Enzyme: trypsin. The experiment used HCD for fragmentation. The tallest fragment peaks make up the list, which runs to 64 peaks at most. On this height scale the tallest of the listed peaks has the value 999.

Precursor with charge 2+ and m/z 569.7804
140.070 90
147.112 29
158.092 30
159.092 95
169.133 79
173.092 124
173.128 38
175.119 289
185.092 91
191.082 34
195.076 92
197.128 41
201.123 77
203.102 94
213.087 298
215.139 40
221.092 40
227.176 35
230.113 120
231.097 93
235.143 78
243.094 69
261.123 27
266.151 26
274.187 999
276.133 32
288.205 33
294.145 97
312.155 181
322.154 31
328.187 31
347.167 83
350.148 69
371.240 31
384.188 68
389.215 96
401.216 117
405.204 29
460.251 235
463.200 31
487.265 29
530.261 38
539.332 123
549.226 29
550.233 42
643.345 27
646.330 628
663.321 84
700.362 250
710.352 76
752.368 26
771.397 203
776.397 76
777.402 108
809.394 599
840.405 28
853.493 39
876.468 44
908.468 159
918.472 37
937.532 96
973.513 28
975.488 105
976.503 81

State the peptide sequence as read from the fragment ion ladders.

A neutral mass of 1137.546 Da follows from the precursor at m/z 569.7804 with charge 2+.

Series: y; read from: C-terminus; start: water plus a proton (19.018):
y1 175.119: +156.101 = R
y2 274.187: +99.068 = V
y3 389.215: +115.028 = D
y4 460.251: +71.036 = A
y5 646.330: +186.079 = W
y6 809.394: +163.064 = Y
y7 908.468: +99.074 = V
How far from the last y ion to MH+? 230.09 = tentatively E + T, order unknown

Result: <230.09>VYWADVR, incomplete where a mass is shown.

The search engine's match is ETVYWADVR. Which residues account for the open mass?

The gap of 230.09 is ET, calculated 230.090.
Total: 1137.545 Da calculated, 1137.546 Da from the precursor.

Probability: 0.99
Annotation:
175.12  y1
274.19  y2
389.22  y3
460.25  y4
646.33  y5
809.39  y6
405.20  y6++
908.47  y7
231.10  b2
158.09  y1-NH3
213.09  b2-H2O
312.16  b3-H2O
203.10  a2
173.13  int. TV-CO
201.12  int. TV
322.15  int. YW-CO
350.15  int. YW
159.09  immonium W